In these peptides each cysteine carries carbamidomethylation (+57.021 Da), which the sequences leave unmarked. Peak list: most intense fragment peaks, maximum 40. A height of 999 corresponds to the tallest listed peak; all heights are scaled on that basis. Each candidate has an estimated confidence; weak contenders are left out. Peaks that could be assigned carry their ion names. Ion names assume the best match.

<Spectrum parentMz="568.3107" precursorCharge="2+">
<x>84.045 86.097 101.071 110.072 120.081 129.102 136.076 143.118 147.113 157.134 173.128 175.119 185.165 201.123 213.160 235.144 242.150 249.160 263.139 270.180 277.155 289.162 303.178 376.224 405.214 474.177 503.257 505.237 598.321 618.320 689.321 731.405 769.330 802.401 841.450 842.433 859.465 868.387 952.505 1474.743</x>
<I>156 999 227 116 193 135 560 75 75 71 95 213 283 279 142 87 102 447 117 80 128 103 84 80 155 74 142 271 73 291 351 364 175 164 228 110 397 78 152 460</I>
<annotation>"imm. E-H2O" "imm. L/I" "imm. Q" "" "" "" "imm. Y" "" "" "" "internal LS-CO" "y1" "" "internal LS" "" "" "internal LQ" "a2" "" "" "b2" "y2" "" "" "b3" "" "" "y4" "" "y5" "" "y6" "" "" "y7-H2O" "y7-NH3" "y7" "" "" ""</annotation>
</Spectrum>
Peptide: YLQLLSENR, probability 99%
Monoisotopic mass: 1134.6033 Da
Precursor error: +3.1 ppm
Share of listed intensity explained: 62%
Bonds covered: 6 of 8
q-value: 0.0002
From protein: NADH-ubiquinone oxidoreductase 12 kDa subunit (SMACR_02825, A0A8S8ZXR0)
Organism: Sordaria macrospora
Precursor neutral mass: 1134.607 Da
Stretches of unproven order: Y1-L2, S6-E7

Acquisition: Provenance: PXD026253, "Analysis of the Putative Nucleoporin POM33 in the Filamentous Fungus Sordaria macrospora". The sample was sourced from Sordaria macrospora. Sample conditions: material: mycelium; medium: biomalt maize medium (BMM), liquid; time: 3 days growth; extract: anti-TagRFP-T pulldown, in-gel tryptic digest. Digested with trypsin. What were the spectra measured on? Q Exactive HF. The software merged each recognised isotope cluster into one peak at charge 1.